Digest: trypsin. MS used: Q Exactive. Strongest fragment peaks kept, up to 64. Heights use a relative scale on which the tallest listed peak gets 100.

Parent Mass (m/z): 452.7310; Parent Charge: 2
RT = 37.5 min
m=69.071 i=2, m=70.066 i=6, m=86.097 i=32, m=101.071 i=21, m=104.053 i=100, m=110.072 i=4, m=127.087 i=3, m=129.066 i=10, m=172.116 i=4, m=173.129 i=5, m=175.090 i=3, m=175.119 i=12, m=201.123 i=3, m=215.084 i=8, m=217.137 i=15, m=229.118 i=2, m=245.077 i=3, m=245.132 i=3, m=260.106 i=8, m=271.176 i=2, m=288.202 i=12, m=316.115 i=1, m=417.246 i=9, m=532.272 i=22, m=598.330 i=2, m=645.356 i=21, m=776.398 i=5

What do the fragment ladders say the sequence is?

The precursor's neutral mass is 903.447 Da, given m/z 452.7310 and charge 2+.

The y ions, taken from the C-terminus, build up from water plus a proton (19.018):
y1 175.119: +156.101 = R
y2 288.202: +113.083 = L/I
y3 417.246: +129.044 = E
y4 532.272: +115.026 = D
y5 645.356: +113.084 = L/I
y6 776.398: +131.042 = M
Remaining mass between the last y ion and MH+: 128.06 = a gap that could be Q, or A + G

Reading the b ions from the N-terminus, with a proton (1.007) as the start:
b 129.066: +128.059 = a gap that could be Q, or A + G
b 260.106: +131.040 = M

From these steps alone: {128.059}MLDELR. I and L are not distinguished.

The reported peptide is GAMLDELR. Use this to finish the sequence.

The gap of 128.059 is GA, calculated 128.059.
Peptide mass: 903.448 Da (calculated).

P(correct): 99%
Fragment assignments: 86.097 = Imm-L/I, 101.071 = a2, 104.053 = Imm-M, 129.066 = b2, 175.119 = y1, 201.123 = internal LD-CO, 217.137 = internal ML-CO, 229.118 = internal LD, 245.077 = internal DE, 245.132 = internal ML, 260.106 = b3, 271.176 = y2-NH3, 288.202 = y2, 417.246 = y3, 532.272 = y4, 645.356 = y5, 776.398 = y6